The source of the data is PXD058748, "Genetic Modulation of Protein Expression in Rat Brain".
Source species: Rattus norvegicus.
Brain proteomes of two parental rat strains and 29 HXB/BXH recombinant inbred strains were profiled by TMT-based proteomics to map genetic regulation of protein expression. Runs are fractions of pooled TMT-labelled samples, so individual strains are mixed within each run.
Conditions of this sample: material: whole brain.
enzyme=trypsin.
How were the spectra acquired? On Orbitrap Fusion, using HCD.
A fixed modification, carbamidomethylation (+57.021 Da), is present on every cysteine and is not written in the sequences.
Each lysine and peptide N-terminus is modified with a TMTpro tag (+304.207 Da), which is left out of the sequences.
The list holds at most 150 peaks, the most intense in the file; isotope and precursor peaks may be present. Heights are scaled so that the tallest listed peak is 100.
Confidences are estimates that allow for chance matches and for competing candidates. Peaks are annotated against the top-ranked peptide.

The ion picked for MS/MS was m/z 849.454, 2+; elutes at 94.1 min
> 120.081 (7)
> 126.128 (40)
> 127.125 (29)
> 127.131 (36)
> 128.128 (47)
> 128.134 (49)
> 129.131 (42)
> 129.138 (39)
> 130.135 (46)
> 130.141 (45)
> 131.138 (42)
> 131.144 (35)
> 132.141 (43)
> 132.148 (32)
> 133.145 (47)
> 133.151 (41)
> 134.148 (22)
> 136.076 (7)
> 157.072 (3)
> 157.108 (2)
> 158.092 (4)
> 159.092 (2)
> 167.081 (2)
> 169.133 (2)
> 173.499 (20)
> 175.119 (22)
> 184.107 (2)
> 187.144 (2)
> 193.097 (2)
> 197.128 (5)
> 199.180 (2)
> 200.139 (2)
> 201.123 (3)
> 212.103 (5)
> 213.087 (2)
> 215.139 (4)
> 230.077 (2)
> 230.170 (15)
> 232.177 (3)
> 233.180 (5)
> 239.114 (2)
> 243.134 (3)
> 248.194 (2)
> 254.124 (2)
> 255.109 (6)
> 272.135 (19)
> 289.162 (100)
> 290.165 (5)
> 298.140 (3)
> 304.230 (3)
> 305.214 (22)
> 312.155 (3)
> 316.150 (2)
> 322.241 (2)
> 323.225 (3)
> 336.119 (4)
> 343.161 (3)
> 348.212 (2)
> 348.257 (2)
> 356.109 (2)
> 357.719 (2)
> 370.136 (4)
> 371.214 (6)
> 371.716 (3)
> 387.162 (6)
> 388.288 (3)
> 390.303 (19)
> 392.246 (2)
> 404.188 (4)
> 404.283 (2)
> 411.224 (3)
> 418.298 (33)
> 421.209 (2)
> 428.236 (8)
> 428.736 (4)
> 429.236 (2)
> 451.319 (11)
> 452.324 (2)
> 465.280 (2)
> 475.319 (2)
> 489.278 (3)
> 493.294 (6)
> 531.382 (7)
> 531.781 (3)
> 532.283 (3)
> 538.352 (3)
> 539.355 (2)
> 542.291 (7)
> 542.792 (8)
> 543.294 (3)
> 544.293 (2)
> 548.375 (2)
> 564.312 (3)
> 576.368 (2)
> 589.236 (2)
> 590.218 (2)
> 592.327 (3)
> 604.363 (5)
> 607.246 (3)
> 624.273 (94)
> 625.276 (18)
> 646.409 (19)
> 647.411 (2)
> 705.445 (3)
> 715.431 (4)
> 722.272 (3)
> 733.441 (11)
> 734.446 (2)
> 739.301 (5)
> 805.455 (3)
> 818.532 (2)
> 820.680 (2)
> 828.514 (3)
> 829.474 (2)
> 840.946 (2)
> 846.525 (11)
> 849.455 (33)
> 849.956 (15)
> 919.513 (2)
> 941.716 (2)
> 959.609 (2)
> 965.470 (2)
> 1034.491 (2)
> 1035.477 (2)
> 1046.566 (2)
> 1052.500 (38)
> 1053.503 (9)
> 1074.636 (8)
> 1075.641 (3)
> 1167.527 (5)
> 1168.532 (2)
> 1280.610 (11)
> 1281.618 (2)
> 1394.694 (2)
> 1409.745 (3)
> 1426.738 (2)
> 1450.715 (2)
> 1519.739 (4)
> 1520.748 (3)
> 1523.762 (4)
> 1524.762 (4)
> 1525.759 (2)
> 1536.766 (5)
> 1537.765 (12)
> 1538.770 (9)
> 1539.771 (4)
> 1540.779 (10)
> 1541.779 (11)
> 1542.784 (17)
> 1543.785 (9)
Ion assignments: 175.12 y_1 +R, 289.16 y_2 +N, 404.19 y_3 +D, 624.27 y_5 +GY, 739.30 y_6 +D, 965.47 y_8 +LL, 1052.50 y_9 +S, 1167.53 y_10 +D, 1280.61 y_11 +L, 418.30 b_1 +I, 531.38 b_2 +L, 646.41 b_3 +D, 733.44 b_4 +S, 846.53 b_5 +L, 959.61 b_6 +L, 1074.64 b_7 +D, 1409.75 b_10 +GYD, 157.11 y_1-H2O, 158.09 y_1-NH3, 272.14 y_2-NH3, 387.16 y_3-NH3, 607.25 y_5-NH3, 722.27 y_6-NH3, 1034.49 y_9-H2O, 1035.48 y_9-NH3, 715.43 b_4-H2O, 828.51 b_5-H2O, 390.30 a_1, 705.45 a_4, 818.53 a_5, 840.95 parent-NH3^2+, 849.46 parent^2+, 201.12 internal SL, 230.08 internal DN, 298.14 internal LDS-H2O, 316.15 internal LDS, 336.12 internal DGY, 429.24 internal LDSL, 136.08 imm. Y, 305.21 whole tag, 126.13 tag reporter, 127.13 tag reporter, 127.13 tag reporter, 128.13 tag reporter, 128.13 tag reporter, 129.13 tag reporter, 129.14 tag reporter, 130.14 tag reporter, 130.14 tag reporter, 131.14 tag reporter, 131.14 tag reporter, 132.14 tag reporter, 132.15 tag reporter, 133.15 tag reporter, 133.15 tag reporter, 134.15 tag reporter, 290.17 y_2 iso1, 625.28 y_5 iso1, 647.41 b_3 iso1, 734.45 b_4 iso1, 849.96 parent^2+ iso1, 1053.50 y_9 iso1, 1075.64 b_7 iso1, 1168.53 y_10 iso1, 1281.62 y_11 iso1
Peptide: ILDSLLDGYDNR, probability 99%
Formula: C68[13C]7H121N17[15N]2O25; Calculated mass: 1696.8957 Da; Matched intensity: 78%; Backbone bonds with an ion: 10 of 11; From protein: Gamma-aminobutyric acid receptor subunit alpha-4 (Gabra4, P28471); Position in protein: 51-62; Species: Rattus norvegicus; Measured neutral mass: 1696.893 Da; Residues whose order the peaks leave open: G8-Y9